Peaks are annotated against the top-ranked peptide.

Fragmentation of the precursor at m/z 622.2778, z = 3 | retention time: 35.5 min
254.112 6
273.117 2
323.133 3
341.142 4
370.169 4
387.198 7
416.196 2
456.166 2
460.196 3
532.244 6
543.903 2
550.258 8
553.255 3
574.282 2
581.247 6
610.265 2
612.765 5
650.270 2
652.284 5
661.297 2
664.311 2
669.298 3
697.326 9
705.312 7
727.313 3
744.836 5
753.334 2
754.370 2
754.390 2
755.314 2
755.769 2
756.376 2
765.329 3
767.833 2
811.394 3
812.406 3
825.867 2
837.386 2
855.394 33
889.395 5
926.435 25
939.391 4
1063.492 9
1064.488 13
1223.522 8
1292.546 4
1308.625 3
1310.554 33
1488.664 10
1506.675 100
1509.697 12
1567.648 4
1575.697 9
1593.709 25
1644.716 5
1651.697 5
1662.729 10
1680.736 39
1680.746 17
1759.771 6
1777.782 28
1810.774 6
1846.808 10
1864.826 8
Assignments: 387.198 is y3+ +PDR, 550.258 is y4+ +Y, 697.326 is y5+ +F, 855.394 is y7+ +TG, 926.435 is y8+ +A, 1063.492 is y9+ +H, 532.244 is y9++, 1223.522 is y10+ +C[Carbamidomethyl], 1310.554 is y11+ +S, 705.312 is y12++ +V, 1506.675 is y13+ +P, 1593.709 is y14+ +S, 1680.746 is y15+ +S, 1777.782 is y16+ +P, 889.395 is y16++, 939.391 is b9+, 1575.697 is b15+, 273.117 is y2-NH3+, 370.169 is y3-NH3+, 837.386 is y7-H2O+, 1292.546 is y11-H2O+, 1488.664 is y13-H2O+, 744.836 is y13-H2O++, 1662.729 is y15-H2O+, 1759.771 is y16-H2O+, 254.112 is b3-H2O+, 341.142 is b4-H2O+, 1864.826 is precursor+, 456.166 is internal-SC[Carbamidomethyl]HA, 581.247 is internal-PVSC[Carbamidomethyl]H, 652.284 is internal-PVSC[Carbamidomethyl]HA
Potential peptides:
1. SPSSPVSC[Carbamidomethyl]HATGFYPDR, 0.99
PTMs: carbamidomethylation on C8
Cleavages seen: 14 of 16

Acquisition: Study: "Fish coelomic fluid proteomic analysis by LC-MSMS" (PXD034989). Digested with trypsin. Instrument = timsTOF Pro.